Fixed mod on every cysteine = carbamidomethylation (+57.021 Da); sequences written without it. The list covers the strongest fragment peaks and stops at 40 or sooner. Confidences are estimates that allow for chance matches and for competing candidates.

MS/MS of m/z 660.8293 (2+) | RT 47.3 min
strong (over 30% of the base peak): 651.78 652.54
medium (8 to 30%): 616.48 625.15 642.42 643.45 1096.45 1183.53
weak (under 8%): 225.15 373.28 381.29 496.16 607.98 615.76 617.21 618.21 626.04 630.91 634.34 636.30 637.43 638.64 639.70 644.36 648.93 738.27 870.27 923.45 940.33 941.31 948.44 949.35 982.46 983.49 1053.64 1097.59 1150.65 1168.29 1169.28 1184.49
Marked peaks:
y_3 +LDK[+6.0201]	381.29
y_4 +D	496.16
y_5 +E	625.15
y_6 +L	738.27
y_8 +LM	982.46
y_9 +N	1096.45
y_10 +S	1183.53
b_2 +HS	225.15
b_8	940.33
b_8-NH3	923.45
precursor-H2O^2	651.78
y_5 13C	626.04
b_8 13C	941.31
y_9 13C	1097.59
y_10 13C	1184.49
Best match: HSNLMLEDLDK[+6.0201] - confident, 99%
Modifications: a heavy SILAC label on K11
Backbone bonds with an ion: 7 of 10
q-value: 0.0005
Order taken from the database: L4-M5, L9-K11

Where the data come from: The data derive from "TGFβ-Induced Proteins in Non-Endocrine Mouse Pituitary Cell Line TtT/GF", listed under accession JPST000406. Source species: Mus musculus. Recorded for this sample: strain: TtT/GF; material: cultured cells; silac mix: vehicle (light) and TGFβ (heavy); fraction: fraction 4. Protein digestion was performed with trypsin. These spectra were measured on LTQ Orbitrap. The fragment scans are low resolution (about ±0.5 m/z).